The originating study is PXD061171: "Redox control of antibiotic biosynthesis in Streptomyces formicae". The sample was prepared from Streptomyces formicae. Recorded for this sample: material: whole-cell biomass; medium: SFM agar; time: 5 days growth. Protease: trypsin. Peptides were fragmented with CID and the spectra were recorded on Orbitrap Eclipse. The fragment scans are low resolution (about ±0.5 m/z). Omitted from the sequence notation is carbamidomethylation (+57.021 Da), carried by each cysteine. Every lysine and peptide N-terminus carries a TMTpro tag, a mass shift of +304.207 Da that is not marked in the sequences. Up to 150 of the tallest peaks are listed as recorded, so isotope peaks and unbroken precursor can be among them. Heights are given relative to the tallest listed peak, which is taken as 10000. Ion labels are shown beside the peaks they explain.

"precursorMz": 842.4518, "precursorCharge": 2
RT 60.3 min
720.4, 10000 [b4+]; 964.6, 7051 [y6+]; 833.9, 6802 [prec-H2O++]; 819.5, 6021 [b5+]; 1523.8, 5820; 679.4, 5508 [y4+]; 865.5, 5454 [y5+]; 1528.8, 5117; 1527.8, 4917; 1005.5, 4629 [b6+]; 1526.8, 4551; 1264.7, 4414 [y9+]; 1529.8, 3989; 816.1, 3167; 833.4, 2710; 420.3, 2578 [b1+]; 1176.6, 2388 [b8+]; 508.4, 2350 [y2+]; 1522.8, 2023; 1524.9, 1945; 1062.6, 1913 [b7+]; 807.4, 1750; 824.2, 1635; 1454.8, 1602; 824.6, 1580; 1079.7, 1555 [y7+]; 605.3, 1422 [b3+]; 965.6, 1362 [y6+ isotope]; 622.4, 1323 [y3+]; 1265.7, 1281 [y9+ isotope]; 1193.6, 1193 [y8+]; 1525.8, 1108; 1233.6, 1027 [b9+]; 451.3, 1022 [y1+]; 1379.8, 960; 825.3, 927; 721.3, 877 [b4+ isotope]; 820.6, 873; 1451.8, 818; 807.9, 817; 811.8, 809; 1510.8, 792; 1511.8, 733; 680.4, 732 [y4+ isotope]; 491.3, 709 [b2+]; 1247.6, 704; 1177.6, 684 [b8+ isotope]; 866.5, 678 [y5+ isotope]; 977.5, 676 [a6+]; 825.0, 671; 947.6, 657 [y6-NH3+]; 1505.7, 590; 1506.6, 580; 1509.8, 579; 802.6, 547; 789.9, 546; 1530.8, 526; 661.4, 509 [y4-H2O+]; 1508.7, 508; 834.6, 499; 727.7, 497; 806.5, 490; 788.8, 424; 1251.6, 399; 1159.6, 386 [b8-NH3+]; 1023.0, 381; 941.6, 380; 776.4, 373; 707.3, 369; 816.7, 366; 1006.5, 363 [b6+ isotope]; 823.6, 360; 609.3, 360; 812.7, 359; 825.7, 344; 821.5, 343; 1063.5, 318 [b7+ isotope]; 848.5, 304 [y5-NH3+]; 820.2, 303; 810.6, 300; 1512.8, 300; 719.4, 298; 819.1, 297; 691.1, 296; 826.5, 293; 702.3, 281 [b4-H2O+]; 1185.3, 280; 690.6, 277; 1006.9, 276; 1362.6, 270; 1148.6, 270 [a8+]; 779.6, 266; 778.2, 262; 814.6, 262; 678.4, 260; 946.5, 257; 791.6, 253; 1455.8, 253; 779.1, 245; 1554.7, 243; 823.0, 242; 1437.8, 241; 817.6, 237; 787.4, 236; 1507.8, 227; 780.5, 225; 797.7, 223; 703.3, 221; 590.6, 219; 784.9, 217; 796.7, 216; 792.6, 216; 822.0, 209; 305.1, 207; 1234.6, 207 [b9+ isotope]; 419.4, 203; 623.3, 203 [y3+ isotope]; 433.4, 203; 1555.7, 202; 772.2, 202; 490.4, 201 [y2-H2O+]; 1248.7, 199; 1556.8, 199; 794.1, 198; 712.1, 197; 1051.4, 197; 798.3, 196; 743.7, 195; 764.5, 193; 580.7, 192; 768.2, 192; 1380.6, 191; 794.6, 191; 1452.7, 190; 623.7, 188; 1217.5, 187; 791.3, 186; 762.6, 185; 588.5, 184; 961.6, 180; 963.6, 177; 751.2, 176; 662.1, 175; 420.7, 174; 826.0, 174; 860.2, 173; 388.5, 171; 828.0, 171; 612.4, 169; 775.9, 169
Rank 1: DANDVWGNGK - very strong, 99%
Modifications: only the fixed ones | Elemental formula: C61[13C]14H116N16[15N]4O23 | Monoisotopic mass: 1682.8873 Da | Precursor mass error: +1.0 ppm | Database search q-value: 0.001 | Protein match: Neutral metalloproteinase (KY5_0630c, A0A291Q2C1) | Taxon: Streptomyces formicae